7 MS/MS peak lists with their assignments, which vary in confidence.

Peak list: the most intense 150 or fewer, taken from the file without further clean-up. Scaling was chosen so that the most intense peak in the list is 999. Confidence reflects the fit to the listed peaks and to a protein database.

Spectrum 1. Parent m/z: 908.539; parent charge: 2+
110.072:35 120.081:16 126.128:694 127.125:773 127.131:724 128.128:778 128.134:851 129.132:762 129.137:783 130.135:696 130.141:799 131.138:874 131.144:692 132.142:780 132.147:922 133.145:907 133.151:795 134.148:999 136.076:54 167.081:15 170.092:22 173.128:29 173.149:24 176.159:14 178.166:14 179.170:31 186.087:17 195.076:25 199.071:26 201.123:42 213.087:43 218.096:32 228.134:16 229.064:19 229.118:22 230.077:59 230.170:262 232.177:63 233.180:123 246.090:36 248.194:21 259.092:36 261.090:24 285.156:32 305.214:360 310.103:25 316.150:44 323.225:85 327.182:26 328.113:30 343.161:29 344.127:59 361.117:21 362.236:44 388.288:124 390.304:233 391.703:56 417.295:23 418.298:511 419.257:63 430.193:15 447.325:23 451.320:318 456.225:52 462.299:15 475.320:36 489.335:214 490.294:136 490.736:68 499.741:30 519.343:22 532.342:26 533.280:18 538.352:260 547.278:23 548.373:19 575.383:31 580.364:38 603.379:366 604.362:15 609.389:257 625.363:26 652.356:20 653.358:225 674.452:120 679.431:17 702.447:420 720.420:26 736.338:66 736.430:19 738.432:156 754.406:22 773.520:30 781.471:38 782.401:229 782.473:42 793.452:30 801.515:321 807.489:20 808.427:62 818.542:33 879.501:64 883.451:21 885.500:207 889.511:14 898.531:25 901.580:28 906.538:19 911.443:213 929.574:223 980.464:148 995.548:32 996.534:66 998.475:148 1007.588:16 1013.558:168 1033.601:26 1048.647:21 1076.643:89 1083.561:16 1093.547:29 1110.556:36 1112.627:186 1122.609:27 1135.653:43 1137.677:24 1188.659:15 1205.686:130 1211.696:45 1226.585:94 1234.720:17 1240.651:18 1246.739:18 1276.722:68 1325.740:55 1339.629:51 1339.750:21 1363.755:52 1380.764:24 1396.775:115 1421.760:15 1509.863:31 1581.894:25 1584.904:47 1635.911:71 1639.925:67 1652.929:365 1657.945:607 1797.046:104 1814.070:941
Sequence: (tmtpro)-IANVVQFEASK(tmtpro) as its M+2 isotope (99%)
Matched peaks:
imm(F) 120.081
reporter ion 126.128
reporter ion 127.125
reporter ion 127.131
reporter ion 128.128
reporter ion 128.134
reporter ion 129.132
reporter ion 129.137
reporter ion 130.135
reporter ion 130.141
reporter ion 131.138
reporter ion 131.144
reporter ion 132.142
reporter ion 132.147
reporter ion 133.145
reporter ion 133.151
reporter ion 134.148
internal AN 186.087
internal VQ 228.134
internal ANV 285.156
tag ion 305.214
a1 390.304
b1 418.298
y1 451.320
b2 489.335
y2 538.352
a3 575.383
b3 603.379
y3 609.389
a4 674.452
b4 702.447
y4-18 720.420
y4 738.432
a5 773.520
b5 801.515
y5 885.500
precursor-18^2 898.531
a6 901.580
b6 929.574
y6-18 995.548
y6-17 996.534
y6 1013.558
a7 1048.647
b7 1076.643
y7 1112.627
b8-17 1188.659
b8 1205.686
y8 1211.696
b9 1276.722
y9 1325.740
b10 1363.755
y10 1396.775
precursor 1814.070

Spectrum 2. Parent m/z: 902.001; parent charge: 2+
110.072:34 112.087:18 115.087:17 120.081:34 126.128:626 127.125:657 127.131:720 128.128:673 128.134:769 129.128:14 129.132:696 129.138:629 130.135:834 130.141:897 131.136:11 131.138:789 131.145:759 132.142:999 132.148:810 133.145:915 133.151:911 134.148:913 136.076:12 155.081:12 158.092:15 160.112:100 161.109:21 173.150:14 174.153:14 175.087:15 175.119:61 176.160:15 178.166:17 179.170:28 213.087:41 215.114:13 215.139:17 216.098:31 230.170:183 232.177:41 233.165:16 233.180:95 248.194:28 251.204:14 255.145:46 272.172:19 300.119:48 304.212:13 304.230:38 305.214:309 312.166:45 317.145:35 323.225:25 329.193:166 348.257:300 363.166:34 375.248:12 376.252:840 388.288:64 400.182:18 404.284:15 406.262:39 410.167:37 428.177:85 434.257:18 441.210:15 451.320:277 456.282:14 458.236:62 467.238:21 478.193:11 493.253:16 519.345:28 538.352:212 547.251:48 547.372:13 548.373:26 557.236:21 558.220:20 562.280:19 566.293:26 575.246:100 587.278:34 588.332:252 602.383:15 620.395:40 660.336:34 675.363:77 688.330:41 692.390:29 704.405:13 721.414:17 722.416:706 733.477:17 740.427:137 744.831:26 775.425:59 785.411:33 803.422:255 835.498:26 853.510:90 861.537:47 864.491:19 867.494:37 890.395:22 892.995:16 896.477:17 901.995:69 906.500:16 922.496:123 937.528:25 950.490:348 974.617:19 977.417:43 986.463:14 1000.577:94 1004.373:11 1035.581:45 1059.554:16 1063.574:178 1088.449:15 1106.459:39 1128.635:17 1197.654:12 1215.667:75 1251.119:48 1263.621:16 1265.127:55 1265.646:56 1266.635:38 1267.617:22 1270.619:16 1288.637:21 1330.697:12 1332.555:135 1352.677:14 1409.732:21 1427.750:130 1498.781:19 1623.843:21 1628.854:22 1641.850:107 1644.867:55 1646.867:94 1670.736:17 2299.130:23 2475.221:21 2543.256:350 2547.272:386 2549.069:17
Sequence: (tmtpro)-APDSQFIW(ox)SK(tmtpro) (90%)
Matched peaks:
imm(F) 120.081
reporter ion 126.128
reporter ion 127.125
reporter ion 127.131
reporter ion 128.128
reporter ion 128.134
reporter ion 129.128
reporter ion 129.132
reporter ion 129.138
reporter ion 130.135
reporter ion 130.141
reporter ion 131.136
reporter ion 131.138
reporter ion 131.145
reporter ion 132.142
reporter ion 132.148
reporter ion 133.145
reporter ion 133.151
reporter ion 134.148
internal PD 213.087
internal SQ 216.098
internal PDS 300.119
tag ion 305.214
a1 348.257
internal SQF 363.166
b1 376.252
internal PDSQ 428.177
y1 451.320
internal DSQF 478.193
y2 538.352
internal PDSQF 575.246
b3 588.332
b4 675.363
internal PDSQFI 688.330
y3-18 722.416
y3 740.427
a5 775.425
b5-18 785.411
b5 803.422
y4-18 835.498
y4 853.510
precursor-18^2 892.995
precursor^2 901.995
a6 922.496
b6 950.490
y5 1000.577
a7 1035.581
b7 1063.574
y6 1128.635
y7-18 1197.654
y7 1215.667
b8 1265.646
y8 1330.697
b9 1352.677
y9-18 1409.732
y9 1427.750

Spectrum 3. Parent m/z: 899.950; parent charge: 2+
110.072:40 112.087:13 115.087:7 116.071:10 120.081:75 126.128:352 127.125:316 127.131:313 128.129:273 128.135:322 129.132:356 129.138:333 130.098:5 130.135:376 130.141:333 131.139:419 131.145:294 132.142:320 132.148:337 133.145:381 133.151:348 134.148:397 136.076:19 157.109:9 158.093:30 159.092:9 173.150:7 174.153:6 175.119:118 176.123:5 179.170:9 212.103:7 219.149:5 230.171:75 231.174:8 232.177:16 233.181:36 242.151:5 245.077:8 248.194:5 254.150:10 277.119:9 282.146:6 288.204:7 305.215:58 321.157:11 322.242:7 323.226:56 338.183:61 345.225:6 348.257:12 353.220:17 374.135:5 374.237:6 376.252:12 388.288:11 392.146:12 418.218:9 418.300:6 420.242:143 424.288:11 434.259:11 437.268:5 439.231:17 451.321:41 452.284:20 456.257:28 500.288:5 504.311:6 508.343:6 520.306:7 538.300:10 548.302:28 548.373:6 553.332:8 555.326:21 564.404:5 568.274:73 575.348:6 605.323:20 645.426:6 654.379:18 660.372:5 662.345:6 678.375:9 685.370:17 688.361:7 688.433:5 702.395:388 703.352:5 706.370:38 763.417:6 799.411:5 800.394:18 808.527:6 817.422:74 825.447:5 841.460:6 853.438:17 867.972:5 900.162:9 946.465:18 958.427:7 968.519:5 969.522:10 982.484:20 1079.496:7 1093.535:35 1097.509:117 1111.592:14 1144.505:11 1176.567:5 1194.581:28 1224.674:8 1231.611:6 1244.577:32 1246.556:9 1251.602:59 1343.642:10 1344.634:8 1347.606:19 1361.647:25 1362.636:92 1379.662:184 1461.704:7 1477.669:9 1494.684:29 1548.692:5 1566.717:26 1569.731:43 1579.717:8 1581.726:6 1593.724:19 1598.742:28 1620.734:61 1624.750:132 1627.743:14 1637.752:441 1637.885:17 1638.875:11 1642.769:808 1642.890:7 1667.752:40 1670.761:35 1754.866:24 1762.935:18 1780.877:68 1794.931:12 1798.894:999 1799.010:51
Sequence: (tmtpro)-DQGTFEDFVE(-h2o)GLR (85%)
Matched peaks:
imm(R-17) 112.087
imm(F) 120.081
reporter ion 126.128
reporter ion 127.125
reporter ion 127.131
reporter ion 128.129
reporter ion 128.135
reporter ion 129.132
reporter ion 129.138
reporter ion 130.135
reporter ion 130.141
reporter ion 131.139
reporter ion 131.145
reporter ion 132.142
reporter ion 132.148
reporter ion 133.145
reporter ion 133.151
reporter ion 134.148
y1-18 157.109
y1-17 158.093
y1 175.119
y1 13C 176.123
internal E(-h2o)GL 282.146
y2 288.204
tag ion 305.215
y3 345.225
internal FED-18 374.135
internal FED 392.146
b1 420.242
y4-17 439.231
y4 456.257
a2 520.306
y5-17 538.300
b2 548.302
y5 555.326
b3 605.323
a4 678.375
y6-17 685.370
b4-18 688.361
y6 702.395
b4 706.370
y7-18 799.411
y7-17 800.394
y7 817.422
a5 825.447
b5 853.438
y8 946.465
b6 982.484
b7-18 1079.496
y9 1093.535
b7 1097.509
y10-18 1176.567
y10 1194.581
b8 1244.577
y11 1251.602
b9 1343.642
y12-18 1361.647
y12-17 1362.636
y12 1379.662
b11-17 1494.684
precursor 1798.894

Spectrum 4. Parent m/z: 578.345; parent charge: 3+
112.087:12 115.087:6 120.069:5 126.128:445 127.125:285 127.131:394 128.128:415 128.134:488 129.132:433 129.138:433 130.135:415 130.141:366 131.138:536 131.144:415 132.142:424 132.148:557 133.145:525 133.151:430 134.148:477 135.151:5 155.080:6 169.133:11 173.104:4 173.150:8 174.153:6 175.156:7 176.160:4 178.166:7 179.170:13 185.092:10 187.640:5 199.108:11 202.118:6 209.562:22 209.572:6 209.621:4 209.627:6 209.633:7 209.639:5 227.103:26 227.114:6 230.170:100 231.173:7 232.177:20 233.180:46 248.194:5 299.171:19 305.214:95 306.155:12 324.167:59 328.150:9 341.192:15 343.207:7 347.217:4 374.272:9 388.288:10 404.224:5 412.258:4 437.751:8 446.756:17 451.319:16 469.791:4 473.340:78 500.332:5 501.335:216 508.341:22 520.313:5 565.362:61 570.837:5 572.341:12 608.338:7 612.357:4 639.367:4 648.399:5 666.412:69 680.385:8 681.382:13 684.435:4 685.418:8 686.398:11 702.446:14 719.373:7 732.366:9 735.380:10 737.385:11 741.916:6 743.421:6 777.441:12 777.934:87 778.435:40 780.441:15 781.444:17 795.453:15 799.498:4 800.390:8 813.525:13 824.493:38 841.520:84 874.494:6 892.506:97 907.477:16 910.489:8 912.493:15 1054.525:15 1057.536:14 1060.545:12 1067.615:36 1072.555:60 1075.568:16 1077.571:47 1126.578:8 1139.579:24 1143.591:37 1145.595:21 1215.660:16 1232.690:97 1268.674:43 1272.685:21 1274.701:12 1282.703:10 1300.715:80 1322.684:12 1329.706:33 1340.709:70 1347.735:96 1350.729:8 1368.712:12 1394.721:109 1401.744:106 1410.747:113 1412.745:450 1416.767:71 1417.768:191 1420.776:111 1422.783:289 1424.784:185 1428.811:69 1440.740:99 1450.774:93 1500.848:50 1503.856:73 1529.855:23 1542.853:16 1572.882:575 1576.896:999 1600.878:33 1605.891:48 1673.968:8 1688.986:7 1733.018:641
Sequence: (tmtpro)-PVPSRPETGGK(tmtpro) (90%)
Matched peaks:
imm(R-17) 112.087
reporter ion 126.128
reporter ion 127.125
reporter ion 127.131
reporter ion 128.128
reporter ion 128.134
reporter ion 129.132
reporter ion 129.138
reporter ion 130.135
reporter ion 130.141
reporter ion 131.138
reporter ion 131.144
reporter ion 132.142
reporter ion 132.148
reporter ion 133.145
reporter ion 133.151
reporter ion 134.148
reporter ion 135.151
tag ion 305.214
a1 374.272
b5-18^2 412.258
y6-18^2 437.751
y6^2 446.756
y1 451.319
b6^2 469.791
a2 473.340
b2 501.335
y2 508.341
y3 565.362
precursor-18^3 572.341
y9-17^2 608.338
y4-18 648.399
y4 666.412
b4 685.418
y5-18 777.441
y5 795.453
a5 813.525
b5-17 824.493
b5 841.520
y6-18 874.494
y6 892.506
b7 1067.615
y9-17 1215.660
y9 1232.690
b10 1282.703
precursor 1733.018

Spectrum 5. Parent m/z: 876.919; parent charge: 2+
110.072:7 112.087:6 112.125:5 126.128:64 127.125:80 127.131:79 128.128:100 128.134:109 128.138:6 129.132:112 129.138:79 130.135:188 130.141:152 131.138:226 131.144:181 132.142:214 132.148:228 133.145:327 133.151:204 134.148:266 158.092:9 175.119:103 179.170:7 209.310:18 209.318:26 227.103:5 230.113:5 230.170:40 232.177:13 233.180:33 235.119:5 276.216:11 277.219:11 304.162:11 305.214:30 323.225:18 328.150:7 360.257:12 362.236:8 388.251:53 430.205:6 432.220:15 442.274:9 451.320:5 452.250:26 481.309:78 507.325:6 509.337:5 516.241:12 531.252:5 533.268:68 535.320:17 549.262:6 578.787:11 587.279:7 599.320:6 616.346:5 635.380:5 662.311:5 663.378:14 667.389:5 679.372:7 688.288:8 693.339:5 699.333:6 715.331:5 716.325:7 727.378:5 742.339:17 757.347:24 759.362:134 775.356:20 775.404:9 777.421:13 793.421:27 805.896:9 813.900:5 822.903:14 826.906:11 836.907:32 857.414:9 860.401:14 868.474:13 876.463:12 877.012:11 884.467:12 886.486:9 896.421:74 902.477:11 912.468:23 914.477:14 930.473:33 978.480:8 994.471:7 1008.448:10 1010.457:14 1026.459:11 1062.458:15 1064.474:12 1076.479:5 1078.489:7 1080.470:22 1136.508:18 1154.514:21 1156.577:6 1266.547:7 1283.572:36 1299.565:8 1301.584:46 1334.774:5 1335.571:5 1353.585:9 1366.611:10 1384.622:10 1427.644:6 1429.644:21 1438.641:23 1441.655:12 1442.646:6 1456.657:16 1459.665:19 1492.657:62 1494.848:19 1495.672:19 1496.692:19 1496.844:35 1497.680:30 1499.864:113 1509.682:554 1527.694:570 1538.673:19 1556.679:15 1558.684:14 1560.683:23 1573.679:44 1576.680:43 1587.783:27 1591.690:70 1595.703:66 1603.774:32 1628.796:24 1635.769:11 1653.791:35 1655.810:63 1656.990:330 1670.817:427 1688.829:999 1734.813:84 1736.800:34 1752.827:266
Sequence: unidentified

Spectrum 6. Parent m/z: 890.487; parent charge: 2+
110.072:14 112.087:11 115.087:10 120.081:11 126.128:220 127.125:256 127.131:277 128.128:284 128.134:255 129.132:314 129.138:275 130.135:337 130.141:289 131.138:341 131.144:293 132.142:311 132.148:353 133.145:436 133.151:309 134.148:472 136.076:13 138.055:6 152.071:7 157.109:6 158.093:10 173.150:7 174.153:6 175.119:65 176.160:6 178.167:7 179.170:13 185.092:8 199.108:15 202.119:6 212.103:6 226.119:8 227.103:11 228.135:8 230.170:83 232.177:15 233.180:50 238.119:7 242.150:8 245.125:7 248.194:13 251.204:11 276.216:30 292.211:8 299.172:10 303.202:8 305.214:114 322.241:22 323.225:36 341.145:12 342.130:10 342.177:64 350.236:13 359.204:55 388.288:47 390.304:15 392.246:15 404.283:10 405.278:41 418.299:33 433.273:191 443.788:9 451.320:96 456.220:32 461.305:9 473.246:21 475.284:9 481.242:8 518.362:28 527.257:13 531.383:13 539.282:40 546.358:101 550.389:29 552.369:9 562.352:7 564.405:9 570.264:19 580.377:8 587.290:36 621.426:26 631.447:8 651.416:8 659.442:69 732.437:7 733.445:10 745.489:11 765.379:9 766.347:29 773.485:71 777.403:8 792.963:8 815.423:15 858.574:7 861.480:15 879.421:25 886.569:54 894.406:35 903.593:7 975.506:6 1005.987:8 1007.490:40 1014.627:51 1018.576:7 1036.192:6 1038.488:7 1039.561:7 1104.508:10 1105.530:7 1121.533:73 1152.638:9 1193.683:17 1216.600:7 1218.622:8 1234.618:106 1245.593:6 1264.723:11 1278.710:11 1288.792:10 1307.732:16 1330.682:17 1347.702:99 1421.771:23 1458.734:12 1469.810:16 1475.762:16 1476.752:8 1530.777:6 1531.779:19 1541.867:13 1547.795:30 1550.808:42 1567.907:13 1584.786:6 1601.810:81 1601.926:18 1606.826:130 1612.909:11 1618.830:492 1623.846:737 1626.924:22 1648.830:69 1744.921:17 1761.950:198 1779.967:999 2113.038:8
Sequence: no confident match

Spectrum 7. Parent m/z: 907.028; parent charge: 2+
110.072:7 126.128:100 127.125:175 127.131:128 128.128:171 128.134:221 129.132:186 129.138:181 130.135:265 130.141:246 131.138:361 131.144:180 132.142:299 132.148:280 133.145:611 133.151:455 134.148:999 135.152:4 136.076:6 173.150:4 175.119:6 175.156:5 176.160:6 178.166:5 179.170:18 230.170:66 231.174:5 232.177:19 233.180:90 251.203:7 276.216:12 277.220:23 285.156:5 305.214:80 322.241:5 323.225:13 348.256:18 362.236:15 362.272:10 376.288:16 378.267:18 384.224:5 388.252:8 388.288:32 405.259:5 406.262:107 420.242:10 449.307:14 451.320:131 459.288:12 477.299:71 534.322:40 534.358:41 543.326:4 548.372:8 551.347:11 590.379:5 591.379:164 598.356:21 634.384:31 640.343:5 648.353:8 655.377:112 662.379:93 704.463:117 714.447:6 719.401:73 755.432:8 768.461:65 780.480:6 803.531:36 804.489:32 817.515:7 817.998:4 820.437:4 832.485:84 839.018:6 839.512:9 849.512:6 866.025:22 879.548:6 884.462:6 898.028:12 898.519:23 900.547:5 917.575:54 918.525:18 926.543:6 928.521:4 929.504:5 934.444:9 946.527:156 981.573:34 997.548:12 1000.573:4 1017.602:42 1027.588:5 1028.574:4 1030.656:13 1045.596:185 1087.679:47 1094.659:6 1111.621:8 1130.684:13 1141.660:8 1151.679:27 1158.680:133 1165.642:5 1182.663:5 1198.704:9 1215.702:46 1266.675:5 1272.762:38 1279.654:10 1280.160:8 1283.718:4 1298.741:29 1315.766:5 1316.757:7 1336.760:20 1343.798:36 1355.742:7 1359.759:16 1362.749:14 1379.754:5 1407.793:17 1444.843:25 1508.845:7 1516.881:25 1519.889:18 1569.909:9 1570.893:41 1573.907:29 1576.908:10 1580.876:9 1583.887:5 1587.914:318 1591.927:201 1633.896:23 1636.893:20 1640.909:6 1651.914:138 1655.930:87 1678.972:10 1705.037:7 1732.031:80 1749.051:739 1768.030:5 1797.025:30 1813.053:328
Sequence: (tmtpro)-TAGQGLNVLGM(ox)K(tmtpro) (99%)
Matched peaks:
reporter ion 126.128
reporter ion 127.125
reporter ion 127.131
reporter ion 128.128
reporter ion 128.134
reporter ion 129.132
reporter ion 129.138
reporter ion 130.135
reporter ion 130.141
reporter ion 131.138
reporter ion 131.144
reporter ion 132.142
reporter ion 132.148
reporter ion 133.145
reporter ion 133.151
reporter ion 134.148
reporter ion 135.152
internal GLN 285.156
tag ion 305.214
a1 378.267
internal GLNV 384.224
b1 406.262
a2 449.307
y1 451.320
b2-18 459.288
b2 477.299
b3 534.322
y2-64 534.358
y3-64 591.379
y2 598.356
a4 634.384
y3 655.377
b4 662.379
y4-64 704.463
b5 719.401
y4 768.461
y5-64 803.531
a6 804.489
b6 832.485
precursor-18^2 898.028
precursor-17^2 898.519
y6-64 917.575
b7-18 928.521
b7-17 929.504
b7 946.527
y6 981.573
a8 1017.602
b8-18 1027.588
b8-17 1028.574
y7-64 1030.656
b8 1045.596
y8-64 1087.679
y7 1094.659
a9 1130.684
b9-17 1141.660
y8 1151.679
b9 1158.680
b10 1215.702
y10-64 1272.762
b11-64 1298.741
y10 1336.760
y11-64 1343.798
b11 1362.749
y11 1407.793
precursor 1813.053

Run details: Sample: Python bivittatus. The study asks how post-prandial cardiac hypertrophy in Burmese pythons regresses during fasting after a meal. Python ventricular tissue from several feeding timepoints (2 pythons per timepoint, 2 preparations per ventricle) was profiled by TMT-based proteomics alongside transcriptomics, and FoxO1 function was tested in cultured cardiomyocytes treated with post-fed python plasma. Protein cleavage by trypsin. The instrument in this experiment was Q Exactive HF-X. The software merged each recognised isotope cluster into one peak at charge 1.